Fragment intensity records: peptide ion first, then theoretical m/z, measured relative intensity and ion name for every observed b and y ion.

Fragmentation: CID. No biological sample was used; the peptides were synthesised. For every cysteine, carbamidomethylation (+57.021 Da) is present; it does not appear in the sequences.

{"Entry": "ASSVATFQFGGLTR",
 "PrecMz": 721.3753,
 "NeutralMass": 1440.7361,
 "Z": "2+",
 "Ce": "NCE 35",
 "peak_list": [[246.108, 0.01, "b3"], [276.167, 0.12, "y2"], [345.177, 0.07, "b4"], [389.251, 0.09, "y3"], [416.214, 0.09, "b5"], [446.272, 0.28, "y4"], [463.248, 0.04, "y8 2+"], [503.294, 0.62, "y5"], [513.772, 0.02, "y9 2+"], [517.262, 0.08, "b6"], [549.291, 0.05, "y10 2+"], [598.825, 0.13, "y11 2+"], [642.341, 0.19, "y12 2+"], [650.362, 0.80, "y6"], [664.330, 0.10, "b7"], [685.857, 0.03, "y13 2+"], [778.421, 0.86, "y7"], [792.389, 0.16, "b8"], [925.489, 0.77, "y8"], [939.457, 0.16, "b9"], [996.479, 0.10, "b10"], [1026.537, 1.00, "y9"], [1053.500, 0.03, "b11"], [1097.574, 0.82, "y10"], [1166.584, 0.11, "b12"], [1196.642, 0.03, "y11"], [1267.632, 0.10, "b13"], [1283.674, 0.01, "y12"]]}

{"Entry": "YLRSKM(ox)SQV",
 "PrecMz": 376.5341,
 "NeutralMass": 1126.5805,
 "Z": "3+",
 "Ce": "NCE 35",
 "peak_list": [[118.086, 0.07, "y1"], [217.132, 0.01, "b3 2+"], [246.145, 0.01, "y2"], [260.648, 0.01, "b4 2+"], [277.155, 0.09, "b2"], [304.657, 0.01, "y5 2+"], [324.695, 0.02, "b5 2+"], [333.177, 0.06, "y3"], [348.173, 0.01, "y6 2+"], [398.213, 0.04, "b6 2+"], [426.224, 0.32, "y7 2+"], [433.256, 0.05, "b3"], [441.729, 0.09, "b7 2+"], [480.212, 0.02, "y4"], [482.766, 0.14, "y8 2+"], [505.758, 1.00, "b8 2+"], [520.288, 0.02, "b4"], [608.307, 0.01, "y5"], [648.383, 0.01, "b5"], [695.339, 0.01, "y6"], [795.418, 0.01, "b6"], [882.450, 0.01, "b7"]]}

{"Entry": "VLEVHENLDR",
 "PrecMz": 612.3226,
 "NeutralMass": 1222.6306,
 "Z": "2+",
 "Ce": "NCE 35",
 "peak_list": [[175.119, 0.02, "y1"], [213.160, 0.12, "b2"], [289.668, 0.01, "b5 2+"], [290.146, 0.03, "y2"], [323.661, 0.01, "y5 2+"], [342.202, 0.22, "b3"], [354.190, 0.01, "b6 2+"], [392.191, 0.28, "y6 2+"], [403.230, 0.04, "y3"], [411.211, 0.01, "b7 2+"], [441.725, 0.36, "y7 2+"], [506.246, 0.43, "y8 2+"], [517.273, 0.23, "y4"], [525.267, 0.01, "b9 2+"], [562.788, 0.40, "y9 2+"], [578.330, 0.15, "b5"], [646.315, 0.48, "y5"], [707.372, 0.12, "b6"], [783.374, 1.00, "y6"], [821.415, 0.03, "b7"], [882.443, 0.37, "y7"], [934.499, 0.05, "b8"], [1011.485, 0.35, "y8"], [1049.526, 0.18, "b9"], [1124.569, 0.01, "y9"]]}

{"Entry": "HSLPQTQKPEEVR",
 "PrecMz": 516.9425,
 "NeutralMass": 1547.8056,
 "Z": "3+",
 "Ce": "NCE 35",
 "peak_list": [[175.119, 0.04, "y1"], [202.119, 0.01, "y3 2+"], [218.121, 0.01, "b4 2+"], [225.098, 0.12, "b2"], [266.640, 0.01, "y4 2+"], [274.187, 0.62, "y2"], [282.150, 0.01, "b5 2+"], [315.166, 0.08, "y5 2+"], [332.674, 0.03, "b6 2+"], [338.182, 0.11, "b3"], [379.214, 0.05, "y6 2+"], [403.230, 0.04, "y3"], [435.235, 0.01, "b4"], [443.243, 0.06, "y7 2+"], [493.767, 0.04, "y8 2+"], [509.277, 0.01, "b9 2+"], [532.273, 0.02, "y4"], [557.796, 0.01, "y9 2+"], [563.294, 0.14, "b5"], [573.799, 0.02, "b10 2+"], [606.323, 0.38, "y10 2+"], [629.325, 1.00, "y5"], [638.320, 0.25, "b11 2+"], [662.865, 0.32, "y11 2+"], [664.341, 0.08, "b6"], [687.854, 0.02, "b12 2+"], [706.381, 0.54, "y12 2+"], [757.420, 0.13, "y6"], [792.400, 0.23, "b7"], [885.479, 0.02, "y7"], [920.495, 0.04, "b8"], [986.527, 0.02, "y8"], [1017.548, 0.01, "b9"], [1114.585, 0.01, "y9"], [1211.638, 0.01, "y10"]]}

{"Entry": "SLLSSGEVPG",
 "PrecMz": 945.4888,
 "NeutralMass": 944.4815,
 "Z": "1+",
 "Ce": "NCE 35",
 "peak_list": [[272.160, 0.01, "y3"], [314.207, 0.01, "b3"], [401.203, 0.01, "y4"], [401.239, 0.01, "b4"], [458.225, 0.01, "y5"], [488.271, 0.01, "b5"], [545.257, 0.01, "y6"], [545.293, 0.01, "b6"], [632.289, 0.01, "y7"], [674.336, 0.08, "b7"], [745.373, 0.10, "y8"], [773.404, 1.00, "b8"], [858.457, 0.01, "y9"], [870.457, 0.02, "b9"]]}

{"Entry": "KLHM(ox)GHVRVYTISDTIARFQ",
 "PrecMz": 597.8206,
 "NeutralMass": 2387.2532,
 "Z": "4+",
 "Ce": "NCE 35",
 "peak_list": [[176.098, 0.01, "b4 3+"], [190.126, 0.01, "b3 2+"], [195.106, 0.01, "b5 3+"], [240.792, 0.01, "b6 3+"], [242.186, 0.01, "b2"], [261.145, 0.01, "y4 2+"], [292.155, 0.01, "b5 2+"], [294.145, 0.03, "y2"], [317.687, 0.07, "y5 2+"], [325.848, 0.01, "b8 3+"], [368.211, 0.04, "y6 2+"], [379.245, 0.01, "b3"], [413.226, 0.01, "b10 3+"], [425.725, 0.02, "y7 2+"], [446.908, 0.02, "b11 3+"], [450.246, 0.13, "y3"], [469.241, 0.05, "y8 2+"], [484.603, 0.06, "b12 3+"], [488.269, 0.02, "b8 2+"], [513.614, 0.15, "b13 3+"], [521.283, 1.00, "y4"], [526.281, 0.03, "b4"], [537.803, 0.04, "b9 2+"], [576.306, 0.15, "y10 2+"], [583.302, 0.10, "b5"], [585.638, 0.71, "b15 3+"], [602.660, 0.02, "y15 3+"], [619.335, 0.02, "b10 2+"], [621.667, 0.01, "y16 3+"], [634.367, 0.19, "y5"], [647.012, 0.17, "b17 3+"], [657.838, 0.02, "y11 2+"], [669.859, 0.12, "b11 2+"], [699.046, 0.26, "b18 3+"], [707.372, 0.03, "y12 2+"], [716.365, 0.05, "y18 3+"], [720.361, 0.01, "b6"], [726.401, 0.32, "b12 2+"], [735.415, 0.05, "y6"], [748.069, 0.26, "b19 3+"], [769.917, 0.14, "b13 2+"], [785.423, 0.03, "y13 2+"], [819.429, 0.01, "b7"], [827.430, 0.18, "b14 2+"], [850.442, 0.03, "y7"], [877.954, 0.57, "b15 2+"], [903.487, 0.01, "y15 2+"], [934.496, 0.03, "b16 2+"], [937.474, 0.02, "y8"], [975.531, 0.01, "b8"], [1005.515, 0.01, "y17 2+"], [1050.558, 0.02, "y9"], [1074.044, 0.01, "y18 2+"], [1074.599, 0.01, "b9"], [1121.599, 0.01, "b19 2+"], [1151.605, 0.01, "y10"], [1237.662, 0.01, "b10"]]}

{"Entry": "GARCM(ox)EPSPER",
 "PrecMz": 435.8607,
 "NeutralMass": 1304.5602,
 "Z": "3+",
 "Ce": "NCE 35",
 "peak_list": [[129.066, 0.03, "b2"], [143.087, 0.01, "b3 2+"], [175.119, 0.08, "y1"], [201.111, 0.08, "y3 2+"], [223.102, 0.01, "b4 2+"], [244.627, 0.01, "y4 2+"], [285.167, 0.03, "b3"], [293.153, 0.51, "y5 2+"], [296.620, 0.07, "b5 2+"], [304.162, 0.02, "y2"], [357.674, 0.13, "y6 2+"], [361.141, 0.93, "b6 2+"], [401.214, 0.31, "y3"], [409.668, 0.12, "b7 2+"], [431.192, 0.01, "y7 2+"], [445.198, 0.03, "b4"], [453.184, 0.33, "b8 2+"], [488.246, 0.11, "y4"], [501.710, 0.03, "b9 2+"], [511.208, 0.05, "y8 2+"], [566.232, 0.09, "b10 2+"], [585.299, 1.00, "y5"], [589.258, 0.42, "y9 2+"], [592.233, 0.04, "b5"], [624.777, 0.02, "y10 2+"], [714.342, 0.03, "y6"], [721.276, 0.32, "b6"], [818.328, 0.01, "b7"], [905.360, 0.02, "b8"]]}

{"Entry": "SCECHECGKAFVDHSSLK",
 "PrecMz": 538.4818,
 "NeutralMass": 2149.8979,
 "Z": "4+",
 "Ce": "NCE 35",
 "peak_list": [[174.118, 0.01, "y3 2+"], [191.111, 0.01, "y5 3+"], [229.454, 0.01, "y6 3+"], [248.070, 0.10, "b2"], [260.197, 0.02, "y2"], [262.477, 0.01, "y7 3+"], [286.164, 0.11, "y5 2+"], [311.499, 0.01, "y8 3+"], [335.178, 0.02, "y9 3+"], [343.677, 0.02, "y6 2+"], [347.229, 0.03, "y3"], [377.113, 0.04, "b3"], [377.877, 0.02, "y10 3+"], [383.469, 0.03, "b9 3+"], [393.211, 0.04, "y7 2+"], [402.126, 0.02, "b6 2+"], [407.148, 0.04, "b10 3+"], [434.261, 0.14, "y4"], [450.227, 0.09, "y12 3+"], [456.171, 0.03, "b11 3+"], [466.745, 0.05, "y8 2+"], [482.141, 0.06, "b7 2+"], [493.242, 0.11, "y13 3+"], [502.264, 0.27, "y9 2+"], [510.652, 0.17, "b8 2+"], [537.143, 0.01, "b4"], [566.311, 0.03, "y10 2+"], [571.320, 0.11, "y5"], [573.222, 0.15, "b14 3+"], [574.700, 0.06, "b9 2+"], [592.271, 0.34, "y15 3+"], [594.822, 0.06, "y11 2+"], [602.233, 0.15, "b15 3+"], [610.218, 0.05, "b10 2+"], [631.243, 0.13, "b16 3+"], [635.286, 1.00, "y16 3+"], [668.938, 0.22, "b17 3+"], [674.202, 0.04, "b5"], [674.838, 0.24, "y12 2+"], [683.752, 0.06, "b11 2+"], [686.347, 0.11, "y6"], [688.629, 0.36, "y17 3+"], [733.286, 0.06, "b12 2+"], [739.359, 0.08, "y13 2+"], [785.415, 0.05, "y7"], [790.800, 0.20, "b13 2+"], [803.245, 0.04, "b6"], [807.888, 0.07, "y14 2+"], [859.329, 0.02, "b14 2+"], [887.904, 0.01, "y15 2+"], [902.845, 0.02, "b15 2+"], [932.484, 0.02, "y8"], [946.361, 0.03, "b16 2+"], [952.425, 0.01, "y16 2+"], [963.275, 0.01, "b7"], [1003.521, 0.03, "y9"], [1020.297, 0.01, "b8"], [1131.616, 0.01, "y10"], [1148.392, 0.01, "b9"], [1219.429, 0.01, "b10"], [1477.710, 0.01, "y13"]]}